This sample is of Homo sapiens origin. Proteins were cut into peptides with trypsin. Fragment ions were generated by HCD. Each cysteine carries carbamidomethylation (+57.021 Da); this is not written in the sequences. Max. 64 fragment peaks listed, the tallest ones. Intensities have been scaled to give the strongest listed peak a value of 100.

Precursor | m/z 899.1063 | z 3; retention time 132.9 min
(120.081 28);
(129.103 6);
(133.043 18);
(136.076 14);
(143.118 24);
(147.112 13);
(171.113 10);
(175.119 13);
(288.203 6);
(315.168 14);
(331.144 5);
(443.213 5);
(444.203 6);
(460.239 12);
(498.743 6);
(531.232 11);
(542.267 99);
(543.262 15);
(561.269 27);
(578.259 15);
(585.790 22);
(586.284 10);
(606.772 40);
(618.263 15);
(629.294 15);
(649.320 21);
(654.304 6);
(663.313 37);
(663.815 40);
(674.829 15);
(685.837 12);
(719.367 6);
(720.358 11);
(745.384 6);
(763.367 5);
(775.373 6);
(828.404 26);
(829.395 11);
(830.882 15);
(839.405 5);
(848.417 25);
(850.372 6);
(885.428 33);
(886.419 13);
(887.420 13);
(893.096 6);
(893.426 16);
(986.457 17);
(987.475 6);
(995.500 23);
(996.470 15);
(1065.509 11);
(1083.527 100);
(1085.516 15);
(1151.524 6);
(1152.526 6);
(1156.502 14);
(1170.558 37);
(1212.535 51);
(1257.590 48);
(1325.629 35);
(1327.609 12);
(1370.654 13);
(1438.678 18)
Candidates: {"(ac)-KYQKEEFCGLLSSPTGPLSSCHK": 0.99}
Elemental formula: C117H183N31O38S2 | Precursor mass error: +7.0 ppm | Intensity explained: 76% | Cleavages seen: 17 of 22 | Protein match: IgGFc-binding protein (FCGBP, Q9Y6R7) | Species: Homo sapiens
Peak assignments:
immonium F: 120.081
y(1)-H2O: 129.103
immonium C(cam): 133.043
immonium Y: 136.076
a(1): 143.118
y(1): 147.112
b(1): 171.113
int(CGL): 331.144
y(8)²⁺: 443.213
y(3): 444.203
y(4): 531.232
y(10)²⁺: 542.267
b(8)²⁺: 578.259
y(11)²⁺: 585.790
b(9)²⁺: 606.772
y(5): 618.263
y(12)²⁺: 629.294
b(10)-H2O²⁺: 654.304
b(10)²⁺: 663.313
b(10)²⁺ 13C: 663.815
y(13)²⁺: 685.837
b(5): 719.367
b(12)²⁺: 763.367
y(7): 828.404
b(6): 848.417
y(8): 885.428
parent-H2O³⁺: 893.096
parent-NH3³⁺: 893.426
y(9): 986.457
b(7): 995.500
y(10)-H2O: 1065.509
y(10): 1083.527
y(11)-H2O: 1152.526
y(11): 1170.558
b(9): 1212.535
y(12): 1257.590
b(10): 1325.629
y(13): 1370.654
b(11): 1438.678